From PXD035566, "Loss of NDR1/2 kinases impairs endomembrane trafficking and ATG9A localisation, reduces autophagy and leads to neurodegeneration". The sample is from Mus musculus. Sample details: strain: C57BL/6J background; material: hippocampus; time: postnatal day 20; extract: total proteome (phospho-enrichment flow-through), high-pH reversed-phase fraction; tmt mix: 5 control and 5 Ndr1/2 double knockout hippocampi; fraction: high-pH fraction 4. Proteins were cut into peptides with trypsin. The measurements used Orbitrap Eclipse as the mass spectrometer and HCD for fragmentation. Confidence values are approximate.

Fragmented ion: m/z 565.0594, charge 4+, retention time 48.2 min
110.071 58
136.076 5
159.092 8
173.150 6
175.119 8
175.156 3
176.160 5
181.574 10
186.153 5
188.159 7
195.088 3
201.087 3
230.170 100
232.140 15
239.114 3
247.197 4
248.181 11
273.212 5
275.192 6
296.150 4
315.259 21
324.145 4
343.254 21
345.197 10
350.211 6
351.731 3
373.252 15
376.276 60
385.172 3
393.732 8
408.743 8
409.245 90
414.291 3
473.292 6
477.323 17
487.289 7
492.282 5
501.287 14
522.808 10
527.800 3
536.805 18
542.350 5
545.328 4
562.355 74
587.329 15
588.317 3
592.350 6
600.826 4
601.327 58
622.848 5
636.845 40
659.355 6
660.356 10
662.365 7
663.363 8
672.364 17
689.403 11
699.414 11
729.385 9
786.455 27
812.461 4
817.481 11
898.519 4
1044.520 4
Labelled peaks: 110.071 immonium H | 159.092 immonium W | 201.087 AE internal | 230.170 intact tag | 239.114 TH internal | 296.150 HW-CO internal | 324.145 HW internal | 345.197 b1 | 350.211 y3++ | 351.731 b2++ | 376.276 y1 | 385.172 PSAE internal | 409.245 b3++ | 473.292 K[+229.1629]D internal | 492.282 b5-H2O++ | 501.287 b5++ | 527.800 b6-H2O++ | 536.805 b6++ | 545.328 y2-NH3 | 562.355 y2 | 601.327 b7++ | 636.845 b8++ | 663.363 b9-H2O++ | 672.364 b9++ | 699.414 y3 | 729.385 b10++ | 817.481 b3
Leading candidate: [+229.1629]-DK[+229.1629]DPSAEAANTHWK[+229.1629]
Confidence: firm
Theoretical neutral mass: 2256.2107 Da
Precursor error: -1.0 ppm
Protein: Rab3 GTPase-activating protein non-catalytic subunit (Rab3gap2, Q8BMG7)
Location: 1210-1223
Precursor neutral mass: 2256.208 Da
Order not shown by the fragments: P4-S5